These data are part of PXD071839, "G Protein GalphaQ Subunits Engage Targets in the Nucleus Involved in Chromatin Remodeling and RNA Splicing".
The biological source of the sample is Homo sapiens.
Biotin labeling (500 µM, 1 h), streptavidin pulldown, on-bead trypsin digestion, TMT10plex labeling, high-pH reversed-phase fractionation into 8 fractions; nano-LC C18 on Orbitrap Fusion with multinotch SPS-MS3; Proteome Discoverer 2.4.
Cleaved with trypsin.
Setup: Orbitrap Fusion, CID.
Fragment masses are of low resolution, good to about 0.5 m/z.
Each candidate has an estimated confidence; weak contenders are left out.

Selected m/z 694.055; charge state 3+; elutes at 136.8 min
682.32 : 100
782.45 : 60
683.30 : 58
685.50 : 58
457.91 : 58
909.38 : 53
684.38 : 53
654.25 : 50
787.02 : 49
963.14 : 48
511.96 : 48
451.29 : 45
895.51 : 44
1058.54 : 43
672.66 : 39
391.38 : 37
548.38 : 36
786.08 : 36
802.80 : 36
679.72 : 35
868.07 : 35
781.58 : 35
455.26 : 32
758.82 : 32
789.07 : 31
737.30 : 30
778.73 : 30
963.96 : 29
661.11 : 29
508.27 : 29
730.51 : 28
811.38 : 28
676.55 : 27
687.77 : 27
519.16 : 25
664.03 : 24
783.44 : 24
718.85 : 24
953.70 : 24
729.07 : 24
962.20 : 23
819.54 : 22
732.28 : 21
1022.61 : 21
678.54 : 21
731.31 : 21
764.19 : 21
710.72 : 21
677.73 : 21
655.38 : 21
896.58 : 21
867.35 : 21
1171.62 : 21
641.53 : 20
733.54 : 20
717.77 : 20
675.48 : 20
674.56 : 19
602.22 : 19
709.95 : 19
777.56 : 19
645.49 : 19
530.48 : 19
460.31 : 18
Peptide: (+304.21)-DVYVQLYLQH(+57.02)LTAR (moderate)
Observed mass: 2079.143 Da
What each peak is: b3 682.32, y6 782.45, b3 M+1 683.30, b5 909.38, y5 654.25, y7 895.51, y8 1058.54, y9^3 or b4^2 391.38, y12^2 781.58, b10^2 811.38, b2 519.16, y6 M+1 783.44, b13^2 953.70, b6 1022.61, y5 M+1 655.38, y7 M+1 896.58, b11^2 867.35, y9 1171.62, y4 460.31